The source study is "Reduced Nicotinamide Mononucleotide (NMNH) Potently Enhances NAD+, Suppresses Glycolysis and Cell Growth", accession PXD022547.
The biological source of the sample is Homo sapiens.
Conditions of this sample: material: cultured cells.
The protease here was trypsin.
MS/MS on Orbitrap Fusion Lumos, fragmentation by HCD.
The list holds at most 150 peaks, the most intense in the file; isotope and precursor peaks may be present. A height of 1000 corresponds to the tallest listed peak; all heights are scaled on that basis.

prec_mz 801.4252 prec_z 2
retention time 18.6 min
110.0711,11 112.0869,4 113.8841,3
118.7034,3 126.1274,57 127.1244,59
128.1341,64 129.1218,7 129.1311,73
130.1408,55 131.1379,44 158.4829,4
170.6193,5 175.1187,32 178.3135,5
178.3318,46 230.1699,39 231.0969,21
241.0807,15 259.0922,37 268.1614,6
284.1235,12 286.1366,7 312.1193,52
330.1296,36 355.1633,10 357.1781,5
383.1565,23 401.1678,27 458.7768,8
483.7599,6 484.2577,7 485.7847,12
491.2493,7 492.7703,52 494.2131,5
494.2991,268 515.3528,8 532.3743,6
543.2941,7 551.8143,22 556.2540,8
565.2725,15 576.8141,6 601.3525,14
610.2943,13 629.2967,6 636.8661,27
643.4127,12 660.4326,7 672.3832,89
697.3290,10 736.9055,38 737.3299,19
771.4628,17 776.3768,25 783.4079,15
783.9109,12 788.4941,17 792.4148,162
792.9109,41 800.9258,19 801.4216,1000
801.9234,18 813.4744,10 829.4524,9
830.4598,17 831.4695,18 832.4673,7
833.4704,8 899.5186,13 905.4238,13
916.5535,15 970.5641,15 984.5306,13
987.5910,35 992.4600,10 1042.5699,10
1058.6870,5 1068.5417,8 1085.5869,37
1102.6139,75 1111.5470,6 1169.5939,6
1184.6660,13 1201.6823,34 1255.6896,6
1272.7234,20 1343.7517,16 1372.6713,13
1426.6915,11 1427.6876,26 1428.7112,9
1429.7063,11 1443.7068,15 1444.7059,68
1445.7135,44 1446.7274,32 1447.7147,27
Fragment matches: 112.0869 imm R-NH3; 126.1274 reporter; 127.1244 reporter; 128.1341 reporter; 129.1311 reporter; 130.1408 reporter; 131.1379 reporter; 175.1187 y1; 230.1699 tag ion; 231.0969 a2; 241.0807 b2-H2O; 259.0922 b2; 312.1193 b3-H2O; 330.1296 b3; 357.1781 internal AAVD; 383.1565 b4-H2O; 401.1678 b4; 485.7847 y6-NH3++; 494.2991 y6++; 515.3528 y2-NH3; 532.3743 y2; 543.2941 y7-NH3++; 551.8143 y7++; 601.3525 y8++; 636.8661 y9++; 643.4127 y3-NH3; 660.4326 y3; 672.3832 y10++; 736.9055 y11++; 771.4628 y4-NH3; 788.4941 y4; 792.4148 prec-H2O++; 792.9109 prec-H2O++ isotope; 801.4216 prec++; 801.9234 prec++ isotope; 899.5186 y5-NH3; 916.5535 y5; 970.5641 y6-NH3; 987.5910 y6; 1085.5869 y7-NH3; 1102.6139 y7; 1184.6660 y8-NH3; 1201.6823 y8; 1255.6896 y9-NH3; 1272.7234 y9; 1343.7517 y10
Match: EEAAVDAQQQK[+229.1629]R
Match confidence: near certain, 99%
Elemental formula: C63[13C]4H113N20[15N]O24
Calculated monoisotopic mass: 1600.8372 Da
Share of listed intensity explained: 78%
Bonds covered: 11 of 11
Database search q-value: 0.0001
From protein: Plectin (PLEC, Q15149)
Residues: 1542-1553
Neutral mass: 1600.836 Da
Residues whose order the peaks leave open: none